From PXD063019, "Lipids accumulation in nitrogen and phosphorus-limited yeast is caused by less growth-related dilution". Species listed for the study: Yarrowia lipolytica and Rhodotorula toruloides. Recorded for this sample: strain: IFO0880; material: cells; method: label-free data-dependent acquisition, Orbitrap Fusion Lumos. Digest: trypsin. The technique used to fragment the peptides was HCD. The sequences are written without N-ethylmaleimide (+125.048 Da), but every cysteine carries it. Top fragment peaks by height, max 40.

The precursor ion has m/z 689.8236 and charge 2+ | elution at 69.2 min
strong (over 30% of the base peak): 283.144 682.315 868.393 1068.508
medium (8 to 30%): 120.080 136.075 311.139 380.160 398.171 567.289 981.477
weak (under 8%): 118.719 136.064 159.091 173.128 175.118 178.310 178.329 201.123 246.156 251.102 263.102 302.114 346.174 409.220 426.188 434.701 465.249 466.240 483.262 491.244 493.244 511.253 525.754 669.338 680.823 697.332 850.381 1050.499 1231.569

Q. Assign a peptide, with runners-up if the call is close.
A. FYSLWDTGYAR
Match probability: 99%
Other candidates: none found

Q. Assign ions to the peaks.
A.
| m/z | ion |
|---|---|
| 120.08 | imm F |
| 136.08 | imm Y |
| 159.09 | imm W |
| 173.13 | internal SL-CO |
| 175.12 | y1 |
| 201.12 | internal SL |
| 246.16 | y2 |
| 251.10 | internal YS |
| 283.14 | a2 |
| 302.11 | internal WD |
| 311.14 | b2 |
| 380.16 | b3-H2O |
| 398.17 | b3 |
| 409.22 | y3 |
| 426.19 | y7-NH3^2 |
| 434.70 | y7^2 |
| 466.24 | y4 |
| 483.26 | a4 |
| 491.24 | y8^2 |
| 493.24 | b4-H2O |
| 511.25 | b4 |
| 525.75 | y9-H2O^2 |
| 567.29 | y5 |
| 669.34 | a5 |
| 680.82 | precursor-H2O^2 |
| 682.32 | y6 |
| 697.33 | b5 |
| 850.38 | y7-H2O |
| 868.39 | y7 |
| 981.48 | y8 |
| 1050.50 | y9-H2O |
| 1068.51 | y9 |
| 1231.57 | y10 |